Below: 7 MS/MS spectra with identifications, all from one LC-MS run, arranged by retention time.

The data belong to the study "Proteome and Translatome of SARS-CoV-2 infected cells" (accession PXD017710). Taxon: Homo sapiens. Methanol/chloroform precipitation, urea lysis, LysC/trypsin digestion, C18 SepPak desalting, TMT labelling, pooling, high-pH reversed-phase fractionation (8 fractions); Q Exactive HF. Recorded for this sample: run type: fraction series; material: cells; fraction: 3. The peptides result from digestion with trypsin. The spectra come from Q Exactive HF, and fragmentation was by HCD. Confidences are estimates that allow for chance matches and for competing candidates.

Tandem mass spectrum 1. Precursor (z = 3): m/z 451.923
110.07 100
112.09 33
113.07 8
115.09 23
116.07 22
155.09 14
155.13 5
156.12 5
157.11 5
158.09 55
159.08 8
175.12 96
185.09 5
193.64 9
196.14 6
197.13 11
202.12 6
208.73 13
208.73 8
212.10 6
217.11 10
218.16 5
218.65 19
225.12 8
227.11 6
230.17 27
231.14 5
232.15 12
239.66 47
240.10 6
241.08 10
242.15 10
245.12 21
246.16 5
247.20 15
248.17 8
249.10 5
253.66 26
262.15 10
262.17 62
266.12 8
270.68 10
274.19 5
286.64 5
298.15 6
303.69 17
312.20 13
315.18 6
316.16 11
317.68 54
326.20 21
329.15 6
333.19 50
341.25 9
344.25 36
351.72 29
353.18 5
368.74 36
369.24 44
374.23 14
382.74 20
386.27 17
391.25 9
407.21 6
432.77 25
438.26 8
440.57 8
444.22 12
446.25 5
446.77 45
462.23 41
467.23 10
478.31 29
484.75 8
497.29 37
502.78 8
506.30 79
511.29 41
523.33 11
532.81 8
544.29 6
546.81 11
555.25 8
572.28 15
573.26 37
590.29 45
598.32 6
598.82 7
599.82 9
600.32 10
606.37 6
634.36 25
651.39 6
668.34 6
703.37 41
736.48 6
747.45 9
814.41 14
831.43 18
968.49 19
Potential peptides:
1. (tmt)-RHQLQEASR (99%)
Matched intensity: 63%; Measured neutral mass: 1352.747 Da
Marked peaks: 110.07 [immonium H], 175.12 [y1], 506.30 [b2-NH3], 262.17 [b2 2+], 158.09 [y1-NH3], 317.68 [b3-NH3 2+], 333.19 [y3], 590.29 [y5], 446.77 [b5 2+], 703.37 [y6], 462.23 [y4], 511.29 [b6 2+], 573.26 [y5-NH3], 112.09 [immonium R-NH3], 230.17 [cleaved tag], 253.66 [b2-NH3 2+], 634.36 [b3-NH3], 326.20 [b3 2+], 245.12 [y2-NH3], 382.74 [b4 2+], 968.49 [y8], 831.43 [y7], 386.27 [b1], 572.28 [y5-H2O], 374.23 [b4-NH3 2+], 814.41 [y7-NH3], 444.22 [y4-H2O], 523.33 [b2], 316.16 [y3-NH3], 546.81 [b7 2+], 262.15 [y2], 242.15 [int. QL], 747.45 [b4-NH3], 193.64 [b1 2+], 438.26 [b5-NH3 2+], 159.08 [int. AS], 266.12 [int. HQ], 502.78 [b6-NH3 2+], 484.75 [y8 2+], 329.15 [int. QEA], 315.18 [y3-H2O], 651.39 [b3], 407.21 [y7-H2O 2+], 286.64 [y5-H2O 2+], 446.25 [precursor-NH3 3+], 157.11 [y1-H2O]

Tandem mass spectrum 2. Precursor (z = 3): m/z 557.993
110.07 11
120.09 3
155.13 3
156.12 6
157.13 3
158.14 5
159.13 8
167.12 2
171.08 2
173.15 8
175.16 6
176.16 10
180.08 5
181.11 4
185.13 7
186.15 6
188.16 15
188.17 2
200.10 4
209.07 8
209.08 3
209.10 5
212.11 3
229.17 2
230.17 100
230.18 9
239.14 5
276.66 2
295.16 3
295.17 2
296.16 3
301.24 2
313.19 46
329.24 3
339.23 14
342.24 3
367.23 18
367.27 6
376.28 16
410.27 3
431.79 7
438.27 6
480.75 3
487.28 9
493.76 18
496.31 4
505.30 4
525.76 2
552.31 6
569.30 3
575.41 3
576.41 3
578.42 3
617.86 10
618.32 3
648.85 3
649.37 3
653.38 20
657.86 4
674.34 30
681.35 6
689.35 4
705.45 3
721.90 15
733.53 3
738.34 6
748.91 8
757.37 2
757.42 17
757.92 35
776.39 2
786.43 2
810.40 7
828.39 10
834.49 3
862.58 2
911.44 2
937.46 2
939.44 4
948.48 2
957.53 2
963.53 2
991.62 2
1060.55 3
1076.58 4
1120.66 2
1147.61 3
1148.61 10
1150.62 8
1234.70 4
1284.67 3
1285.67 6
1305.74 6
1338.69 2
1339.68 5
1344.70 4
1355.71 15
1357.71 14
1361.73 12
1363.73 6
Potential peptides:
1. (tmt)-HANEEEK(tmt)K(tmt) (99%)
Matched intensity: 35%; Measured neutral mass: 1670.957 Da
Marked peaks: 230.17 [cleaved tag], 653.38 [y7 2+], 367.23 [b1], 376.28 [y1], 339.23 [a1], 110.07 [immonium H], 617.86 [y6 2+], 431.79 [y3 2+], 810.40 [b5], 552.31 [b3], 438.27 [b2], 681.35 [b4], 1305.74 [y7], 367.27 [y2 2+], 1234.70 [y6], 939.44 [b6], 496.31 [y4 2+], 733.53 [y2], 410.27 [a2], 648.85 [b7 2+], 276.66 [b3 2+], 991.62 [y4], 862.58 [y3], 911.44 [a6], 1120.66 [y5]

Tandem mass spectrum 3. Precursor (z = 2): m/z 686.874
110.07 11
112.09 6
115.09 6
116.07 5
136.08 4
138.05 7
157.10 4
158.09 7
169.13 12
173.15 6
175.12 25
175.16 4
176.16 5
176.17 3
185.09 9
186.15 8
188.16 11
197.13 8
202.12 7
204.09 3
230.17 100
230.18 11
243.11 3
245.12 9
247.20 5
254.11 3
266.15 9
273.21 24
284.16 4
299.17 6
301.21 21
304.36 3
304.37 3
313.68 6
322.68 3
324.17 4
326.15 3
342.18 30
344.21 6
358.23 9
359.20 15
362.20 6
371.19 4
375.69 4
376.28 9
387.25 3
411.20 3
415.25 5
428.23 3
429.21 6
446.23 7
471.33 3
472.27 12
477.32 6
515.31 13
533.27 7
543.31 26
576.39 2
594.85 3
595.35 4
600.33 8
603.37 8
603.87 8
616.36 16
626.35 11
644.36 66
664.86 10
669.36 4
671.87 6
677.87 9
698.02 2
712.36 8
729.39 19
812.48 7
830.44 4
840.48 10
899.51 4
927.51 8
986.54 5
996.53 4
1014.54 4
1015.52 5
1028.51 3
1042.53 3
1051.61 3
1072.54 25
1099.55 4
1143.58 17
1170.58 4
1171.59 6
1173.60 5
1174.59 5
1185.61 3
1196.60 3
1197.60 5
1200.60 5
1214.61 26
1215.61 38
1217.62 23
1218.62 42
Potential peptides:
1. (tmt)-AGGGATPVSSPSR (99%)
Matched intensity: 55%; Measured neutral mass: 1371.733 Da
Marked peaks: 230.17 [cleaved tag], 644.36 [b6], 342.18 [y3-NH3], 543.31 [b5], 1072.54 [y12], 175.12 [y1], 273.21 [a1], 301.21 [b1], 729.39 [y7], 616.36 [a6], 359.20 [y3], 515.31 [a5], 472.27 [b4], 626.35 [b6-H2O], 840.48 [b8], 266.15 [int. PVS-H2O], 245.12 [y2-NH3], 358.23 [b2], 677.87 [precursor-H2O 2+], 712.36 [y7-NH3], 927.51 [b9], 446.23 [y4], 812.48 [a8], 533.27 [y5], 158.09 [y1-NH3], 112.09 [immonium R-NH3], 429.21 [y4-NH3], 986.54 [a10], 1015.52 [y11], 415.25 [b3], 996.53 [b10-H2O], 830.44 [y8], 284.16 [int. PVS], 371.19 [int. PVSS], 899.51 [a9], 1014.54 [b10], 428.23 [y4-H2O], 387.25 [a3], 243.11 [int. GGGA]

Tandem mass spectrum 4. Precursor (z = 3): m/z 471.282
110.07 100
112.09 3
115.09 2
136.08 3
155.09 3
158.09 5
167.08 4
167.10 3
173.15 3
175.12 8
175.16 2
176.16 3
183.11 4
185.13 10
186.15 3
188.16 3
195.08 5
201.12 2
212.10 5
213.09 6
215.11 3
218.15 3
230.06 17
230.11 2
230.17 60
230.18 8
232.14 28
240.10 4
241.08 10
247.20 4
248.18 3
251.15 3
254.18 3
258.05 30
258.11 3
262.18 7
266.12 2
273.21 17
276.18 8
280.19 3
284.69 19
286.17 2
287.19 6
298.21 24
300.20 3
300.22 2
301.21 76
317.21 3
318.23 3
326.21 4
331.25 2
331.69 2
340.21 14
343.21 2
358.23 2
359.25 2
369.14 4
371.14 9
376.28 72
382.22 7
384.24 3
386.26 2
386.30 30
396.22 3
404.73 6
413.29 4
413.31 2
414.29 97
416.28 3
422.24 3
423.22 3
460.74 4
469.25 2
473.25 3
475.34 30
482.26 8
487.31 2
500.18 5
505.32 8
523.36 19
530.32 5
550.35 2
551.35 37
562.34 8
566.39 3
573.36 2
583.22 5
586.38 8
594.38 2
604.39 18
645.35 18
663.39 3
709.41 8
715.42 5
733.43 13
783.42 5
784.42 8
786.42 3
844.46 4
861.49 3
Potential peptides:
1. (tmt)-AIHQEEVK(tmt) (99%)
Matched intensity: 62%; Measured neutral mass: 1410.824 Da
Marked peaks: 110.07 [immonium H], 414.29 [b2], 301.21 [b1], 376.28 [y1], 230.17 [cleaved tag], 551.35 [b3], 386.30 [a2], 475.34 [y2], 523.36 [a3], 604.39 [y3], 273.21 [a1], 340.21 [b4 2+], 733.43 [y4], 586.38 [y3-H2O], 276.18 [b3 2+], 404.73 [b5 2+], 715.42 [y4-H2O], 240.10 [int. QE-H2O], 460.74 [b6-NH3 2+], 844.46 [y5-NH3], 422.24 [y5-H2O 2+], 396.22 [b5-NH3 2+], 251.15 [int. IH], 861.49 [y5], 258.11 [int. QE], 469.25 [b6 2+], 266.12 [int. HQ], 359.25 [y1-NH3], 331.69 [b4-NH3 2+], 230.11 [int. QE-CO]

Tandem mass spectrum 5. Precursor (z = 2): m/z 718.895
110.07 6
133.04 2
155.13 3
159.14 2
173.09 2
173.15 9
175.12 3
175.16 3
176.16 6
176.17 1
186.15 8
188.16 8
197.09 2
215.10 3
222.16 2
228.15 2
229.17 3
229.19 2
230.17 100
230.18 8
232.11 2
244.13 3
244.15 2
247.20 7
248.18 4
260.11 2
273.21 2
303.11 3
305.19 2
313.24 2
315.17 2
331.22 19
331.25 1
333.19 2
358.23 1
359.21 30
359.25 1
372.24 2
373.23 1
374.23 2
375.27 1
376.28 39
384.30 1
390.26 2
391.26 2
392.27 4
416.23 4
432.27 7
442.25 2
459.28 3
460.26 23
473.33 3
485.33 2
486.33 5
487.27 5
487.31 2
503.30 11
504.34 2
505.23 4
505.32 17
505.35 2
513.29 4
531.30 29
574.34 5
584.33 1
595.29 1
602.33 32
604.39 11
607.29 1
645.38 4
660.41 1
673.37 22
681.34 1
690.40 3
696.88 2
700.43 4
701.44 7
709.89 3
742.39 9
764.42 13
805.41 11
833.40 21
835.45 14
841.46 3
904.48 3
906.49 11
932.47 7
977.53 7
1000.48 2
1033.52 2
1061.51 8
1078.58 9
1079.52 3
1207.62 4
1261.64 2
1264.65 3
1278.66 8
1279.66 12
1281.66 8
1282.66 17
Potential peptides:
1. (tmt)-ETAAAC(cam)VEK(tmt) (99%)
Matched intensity: 67%; Measured neutral mass: 1435.775 Da
Marked peaks: 230.17 [cleaved tag], 376.28 [y1], 602.33 [b4], 359.21 [b1], 531.30 [b3], 460.26 [b2], 673.37 [b5], 833.40 [b6], 331.22 [a1], 505.32 [y2], 835.45 [y5], 764.42 [y4], 805.41 [a6], 906.49 [y6], 604.39 [y3], 503.30 [a3], 1078.58 [y8], 1061.51 [b8], 977.53 [y7], 432.27 [a2], 932.47 [b7], 574.34 [a4], 645.38 [a5], 513.29 [b3-H2O], 904.48 [a7], 244.13 [int. TAA], 709.89 [precursor-H2O 2+], 303.11 [int. AAC(cam)], 232.11 [int. C(cam)V-CO], 133.04 [immonium C(cam)], 173.09 [int. TA], 260.11 [int. C(cam)V], 487.31 [y2-H2O], 442.25 [b2-H2O], 315.17 [int. TAAA], 1033.52 [a8], 584.33 [b4-H2O], 359.25 [y1-NH3]

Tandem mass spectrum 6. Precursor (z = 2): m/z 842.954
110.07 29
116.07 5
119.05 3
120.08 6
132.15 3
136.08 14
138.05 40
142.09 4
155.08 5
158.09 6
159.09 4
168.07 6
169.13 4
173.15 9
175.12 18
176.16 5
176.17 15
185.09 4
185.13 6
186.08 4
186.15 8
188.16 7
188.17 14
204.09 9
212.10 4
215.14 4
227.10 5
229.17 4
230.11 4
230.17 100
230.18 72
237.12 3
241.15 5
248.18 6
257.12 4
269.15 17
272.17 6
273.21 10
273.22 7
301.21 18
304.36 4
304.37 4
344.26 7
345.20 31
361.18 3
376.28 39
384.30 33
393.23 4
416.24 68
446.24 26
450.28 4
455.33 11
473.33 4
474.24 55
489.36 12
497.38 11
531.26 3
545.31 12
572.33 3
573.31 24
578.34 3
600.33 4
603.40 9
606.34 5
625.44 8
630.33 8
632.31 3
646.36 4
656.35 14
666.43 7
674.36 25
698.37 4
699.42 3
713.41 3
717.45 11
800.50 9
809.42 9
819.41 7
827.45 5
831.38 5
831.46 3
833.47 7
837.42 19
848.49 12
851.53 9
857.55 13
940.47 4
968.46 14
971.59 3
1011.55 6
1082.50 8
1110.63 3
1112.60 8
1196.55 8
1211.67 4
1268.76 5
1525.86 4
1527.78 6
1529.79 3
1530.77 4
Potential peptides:
1. (tmt)-DEVTYMNNLK(tmt) (99%)
Matched intensity: 42%; Measured neutral mass: 1683.893 Da
Marked peaks: 230.17 [cleaved tag], 474.24 [b2], 376.28 [y1], 345.20 [b1], 446.24 [a2], 674.36 [b4], 573.31 [b3], 837.42 [b5], 136.08 [immonium Y], 656.35 [b4-H2O], 968.46 [b6], 848.49 [y5], 489.36 [y2], 545.31 [a3], 717.45 [y4], 809.42 [a5], 603.40 [y3], 1082.50 [b7], 1112.60 [y7], 1196.55 [b8], 819.41 [b5-H2O], 1011.55 [y6], 606.34 [y8 2+], 646.36 [a4], 1211.67 [y8], 940.47 [a6], 831.46 [y5-NH3]

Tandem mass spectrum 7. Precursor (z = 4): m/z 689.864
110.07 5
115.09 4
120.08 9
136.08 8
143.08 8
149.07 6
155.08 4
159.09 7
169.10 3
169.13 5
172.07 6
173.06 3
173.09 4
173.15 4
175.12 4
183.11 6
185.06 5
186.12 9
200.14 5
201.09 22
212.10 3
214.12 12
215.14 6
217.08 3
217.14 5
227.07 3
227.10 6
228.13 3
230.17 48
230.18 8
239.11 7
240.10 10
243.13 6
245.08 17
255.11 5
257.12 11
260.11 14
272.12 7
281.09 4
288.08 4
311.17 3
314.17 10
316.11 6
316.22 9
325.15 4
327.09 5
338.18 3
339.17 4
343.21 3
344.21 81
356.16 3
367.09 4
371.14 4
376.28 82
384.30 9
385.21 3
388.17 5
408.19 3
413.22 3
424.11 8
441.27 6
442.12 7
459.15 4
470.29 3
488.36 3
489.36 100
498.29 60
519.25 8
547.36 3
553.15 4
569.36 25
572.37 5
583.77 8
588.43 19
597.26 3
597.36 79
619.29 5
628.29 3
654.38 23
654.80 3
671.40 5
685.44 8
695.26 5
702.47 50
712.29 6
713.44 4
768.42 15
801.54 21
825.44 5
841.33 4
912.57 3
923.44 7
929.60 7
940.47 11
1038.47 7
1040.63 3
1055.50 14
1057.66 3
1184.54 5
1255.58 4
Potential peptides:
1. (tmt)-NPGVGNGDDEAAELMQQVNVLK(tmt) (99%)
Matched intensity: 78%; Measured neutral mass: 2755.427 Da
Marked peaks: 489.36 [y2], 376.28 [y1], 344.21 [b1], 597.36 [b4], 498.29 [b3], 702.47 [y4], 230.17 [cleaved tag], 569.36 [a4], 654.38 [b5], 201.09 [int. EA], 801.54 [y5], 588.43 [y3], 245.08 [int. DE], 768.42 [b6], 260.11 [int. MQ], 1055.50 [b9], 214.12 [int. VN], 257.12 [int. QQ], 940.47 [b8], 314.17 [int. AEL], 186.12 [int. VN-CO], 316.22 [a1], 143.08 [int. AA], 685.44 [y4-NH3], 272.12 [int. EAA], 929.60 [y6], 1038.47 [b9-NH3], 923.44 [b8-NH3], 172.07 [int. GN], 316.11 [int. DEA], 243.13 [int. EL], 441.27 [b2], 215.14 [int. EL-CO], 200.14 [int. QV-CO], 388.17 [int. MQQ], 825.44 [b7], 1184.54 [b10], 155.08 [int. PG], 1255.58 [b11], 288.08 [int. GDD], 115.09 [int. AA-CO], 173.09 [int. EA-CO], 1040.63 [y7-NH3], 228.13 [int. QV], 173.06 [int. GD], 227.07 [int. DE-H2O], 385.21 [int. AAEL], 470.29 [a3], 311.17 [int. PGVG], 1057.66 [y7], 912.57 [y6-NH3], 217.08 [int. DE-CO]